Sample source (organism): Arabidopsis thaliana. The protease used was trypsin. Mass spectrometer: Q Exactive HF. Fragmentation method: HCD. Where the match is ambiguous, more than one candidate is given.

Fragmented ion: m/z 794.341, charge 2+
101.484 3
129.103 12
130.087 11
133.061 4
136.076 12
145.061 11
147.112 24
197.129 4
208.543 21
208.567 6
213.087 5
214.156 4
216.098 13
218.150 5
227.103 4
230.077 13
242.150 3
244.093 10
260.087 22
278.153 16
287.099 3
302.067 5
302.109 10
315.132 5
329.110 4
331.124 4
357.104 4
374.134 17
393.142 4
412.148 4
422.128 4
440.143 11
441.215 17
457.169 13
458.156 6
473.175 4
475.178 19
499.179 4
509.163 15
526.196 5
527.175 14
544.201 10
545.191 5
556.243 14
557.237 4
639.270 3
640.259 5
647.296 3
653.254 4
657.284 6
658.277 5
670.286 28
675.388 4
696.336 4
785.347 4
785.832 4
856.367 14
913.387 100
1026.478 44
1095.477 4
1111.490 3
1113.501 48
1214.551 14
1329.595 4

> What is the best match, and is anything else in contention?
{"SGDNTSLGWNDYMK": "99%"}

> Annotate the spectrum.
129.103  y1-H2O
130.087  y1-NH3
136.076  imm. Y
145.061  b2
147.112  y1
216.098  int NT
230.077  int DN
260.087  b3
278.153  y2
287.099  int GDN
331.124  int DNT
357.104  b4-NH3
374.134  b4
393.142  int NDY
441.215  y3
457.169  b5-H2O
458.156  b5-NH3
473.175  int GWND
475.178  b5
544.201  b6-H2O
556.243  y4
653.254  y5-NH3
657.284  b7-H2O
670.286  y5
785.832  precursor-NH3++
856.367  y6
913.387  y7
1026.478  y8
1113.501  y9
1214.551  y10

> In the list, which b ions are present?
b2, b3, b4 and b5.

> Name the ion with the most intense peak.
At m/z 913.387 the ion is y7, which denotes the last 7 residues (GWNDYMK), charge 1+.

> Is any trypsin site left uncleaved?
No, none.